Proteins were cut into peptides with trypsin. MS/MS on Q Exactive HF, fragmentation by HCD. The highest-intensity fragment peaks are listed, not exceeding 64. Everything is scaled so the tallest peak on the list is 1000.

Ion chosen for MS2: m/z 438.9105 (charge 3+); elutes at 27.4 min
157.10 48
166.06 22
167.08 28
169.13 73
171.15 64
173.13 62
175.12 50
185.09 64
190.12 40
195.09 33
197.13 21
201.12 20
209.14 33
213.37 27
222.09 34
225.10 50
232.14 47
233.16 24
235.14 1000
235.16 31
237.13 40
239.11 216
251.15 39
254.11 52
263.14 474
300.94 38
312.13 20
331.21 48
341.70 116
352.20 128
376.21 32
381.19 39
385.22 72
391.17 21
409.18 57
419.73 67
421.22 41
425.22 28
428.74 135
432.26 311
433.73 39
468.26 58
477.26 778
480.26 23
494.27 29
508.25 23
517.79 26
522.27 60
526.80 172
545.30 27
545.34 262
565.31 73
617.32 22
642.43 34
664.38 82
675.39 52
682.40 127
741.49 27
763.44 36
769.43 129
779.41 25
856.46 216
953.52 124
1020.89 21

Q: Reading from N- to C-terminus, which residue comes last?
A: R, that is, arginine.

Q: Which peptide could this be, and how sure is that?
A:
* YVVPSSHITVGR [0.99]

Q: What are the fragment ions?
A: int(VG) 157.10; int(PS-H2O) 167.08; int(VP-CO) 169.13; int(TV-CO) 173.13; y1 175.12; int(PS) 185.09; int(VP) 197.13; int(TV) 201.12; int(SH) 225.10; y2 232.14; a2 235.14; int(HI) 251.15; b2 263.14; int(SSH) 312.13; y3 331.21; y6 2+ 341.70; int(HIT) 352.20; y7-H2O 2+ 376.21; y7 2+ 385.22; int(PSSH) 409.18; y8-H2O 2+ 419.73; int(SSHI) 425.22; y8 2+ 428.74; y4 432.26; y9-H2O 2+ 468.26; y9 2+ 477.26; y10-H2O 2+ 517.79; int(PSSHI) 522.27; y10 2+ 526.80; y5 545.34; y6 682.40; y7 769.43; y8 856.46; y9 953.52

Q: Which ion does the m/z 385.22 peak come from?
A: Peak m/z 385.22 -> y7 2+: the last 7 residues (SHITVGR), charge 2+.